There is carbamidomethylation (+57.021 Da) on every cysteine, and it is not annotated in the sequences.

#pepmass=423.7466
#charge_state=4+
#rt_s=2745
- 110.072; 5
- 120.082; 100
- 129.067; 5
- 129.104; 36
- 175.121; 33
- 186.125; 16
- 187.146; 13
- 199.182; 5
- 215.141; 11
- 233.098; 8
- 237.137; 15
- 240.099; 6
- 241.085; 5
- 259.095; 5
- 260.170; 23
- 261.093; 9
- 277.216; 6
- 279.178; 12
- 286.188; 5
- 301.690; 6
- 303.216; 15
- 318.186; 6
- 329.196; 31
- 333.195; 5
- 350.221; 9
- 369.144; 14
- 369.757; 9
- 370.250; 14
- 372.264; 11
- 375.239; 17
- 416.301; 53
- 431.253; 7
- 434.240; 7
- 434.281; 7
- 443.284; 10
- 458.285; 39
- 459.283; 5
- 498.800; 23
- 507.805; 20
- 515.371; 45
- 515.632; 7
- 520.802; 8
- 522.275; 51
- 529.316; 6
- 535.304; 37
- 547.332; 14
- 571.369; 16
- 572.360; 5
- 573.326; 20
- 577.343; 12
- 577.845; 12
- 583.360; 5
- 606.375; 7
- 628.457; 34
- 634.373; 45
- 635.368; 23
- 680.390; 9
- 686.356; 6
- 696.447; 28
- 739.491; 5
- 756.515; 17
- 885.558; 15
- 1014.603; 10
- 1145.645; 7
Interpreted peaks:
mz,ion
175.121,y1+ +R
303.216,y2+ +K
416.301,y3+ +L
515.371,y4+ +V
628.457,y5+ +L
756.515,y6+ +Q
885.558,y7+ +E
443.284,y7++
1014.603,y8+ +E
507.805,y8++
1145.645,y9+ +M
573.326,y9++
680.390,y11++ +TI
515.632,y13+++ +GK
333.195,b3+ +FGK
434.240,b4+ +T
547.332,b5+ +I
286.188,y2-NH3+
739.491,y6-NH3+
370.250,y6-NH3++
434.281,y7-H2O++
498.800,y8-H2O++
529.316,b5-H2O+
186.125,internal GK
187.146,internal TI-CO
215.141,internal TI
233.098,internal ME-CO
241.085,internal EE-H2O
259.095,internal EE
261.093,internal ME
120.082,immonium F
Assignment: FGKTIMEEQLVLKR
Confidence in the match: 99%
Other contenders: none found
Modified residues: none; Chemical formula: C76H130N20O21S; Calculated monoisotopic mass: 1690.9440 Da; Matched intensity: 51%; Bonds covered: 12 of 13; Protein: Complex I assembly factor ACAD9, mitochondrial (ACAD9, Q9H845); Location: 519-532; Order not shown by the fragments: G2-K3

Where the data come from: The sample derives from Homo sapiens. Protein digestion was performed with trypsin. Fragment ions were generated by HCD.